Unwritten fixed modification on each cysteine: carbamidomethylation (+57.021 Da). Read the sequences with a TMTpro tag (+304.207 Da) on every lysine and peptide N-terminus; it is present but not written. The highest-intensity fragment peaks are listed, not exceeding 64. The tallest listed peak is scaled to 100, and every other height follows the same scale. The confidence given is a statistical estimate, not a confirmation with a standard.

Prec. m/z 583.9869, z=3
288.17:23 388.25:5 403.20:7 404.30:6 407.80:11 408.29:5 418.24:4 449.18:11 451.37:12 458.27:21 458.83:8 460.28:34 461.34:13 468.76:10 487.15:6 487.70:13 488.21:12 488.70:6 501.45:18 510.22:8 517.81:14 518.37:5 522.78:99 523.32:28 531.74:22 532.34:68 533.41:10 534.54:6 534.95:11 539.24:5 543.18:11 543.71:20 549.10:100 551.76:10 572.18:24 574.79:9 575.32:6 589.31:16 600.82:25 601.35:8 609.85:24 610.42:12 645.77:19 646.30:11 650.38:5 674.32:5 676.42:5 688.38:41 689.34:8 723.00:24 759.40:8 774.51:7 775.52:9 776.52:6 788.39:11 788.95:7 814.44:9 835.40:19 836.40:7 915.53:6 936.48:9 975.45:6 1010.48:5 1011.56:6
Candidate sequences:
#1 AGVPGGATFVEGDIR (prob. 99%)
Mods: only the fixed ones | Calculated monoisotopic mass: 1748.9382 Da | Bonds covered: 9 of 14 | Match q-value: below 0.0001 | Organism: Streptomyces formicae | Measured neutral mass: 1748.939 Da
Fragment assignments:
288.17 23 y2
388.25 5 unassigned
403.20 7 y3
404.30 6 unassigned
407.80 11 b7 2+
408.29 5 unassigned
418.24 4 y7 2+
449.18 11 unassigned
451.37 12 unassigned
458.27 21 b8 2+
458.83 8 unassigned
460.28 34 y4
461.34 13 y4 13C
468.76 10 y8 2+
487.15 6 unassigned
487.70 13 unassigned
488.21 12 unassigned
488.70 6 unassigned
501.45 18 unassigned
510.22 8 unassigned
517.81 14 unassigned
518.37 5 unassigned
522.78 99 b9-H2O 2+
523.32 28 unassigned
531.74 22 b9 2+
532.34 68 b3
533.41 10 b3 13C
534.54 6 unassigned
534.95 11 unassigned
539.24 5 unassigned
543.18 11 unassigned
543.71 20 unassigned
549.10 100 unassigned
551.76 10 unassigned
572.18 24 unassigned
574.79 9 unassigned
575.32 6 unassigned
589.31 16 y5
600.82 25 unassigned
601.35 8 unassigned
609.85 24 y12 2+
610.42 12 unassigned
645.77 19 b11 2+
646.30 11 unassigned
650.38 5 y13-H2O 2+
674.32 5 b12 2+
676.42 5 unassigned
688.38 41 y6
689.34 8 y6 13C
723.00 24 b13-H2O 2+
759.40 8 unassigned
774.51 7 unassigned
775.52 9 unassigned
776.52 6 unassigned
788.39 11 b14 2+
788.95 7 unassigned
814.44 9 b7
835.40 19 y7
836.40 7 y7 13C
915.53 6 b8
936.48 9 y8
975.45 6 unassigned
1010.48 5 unassigned
1011.56 6 unassigned

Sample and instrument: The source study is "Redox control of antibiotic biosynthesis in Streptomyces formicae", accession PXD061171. The sample originates from Streptomyces formicae. The sample: material: whole-cell biomass; medium: SFM agar; time: 5 days growth. Proteins were digested with trypsin. Instrument: Orbitrap Eclipse (fragmentation by CID). Fragment tolerance: 0.5 m/z.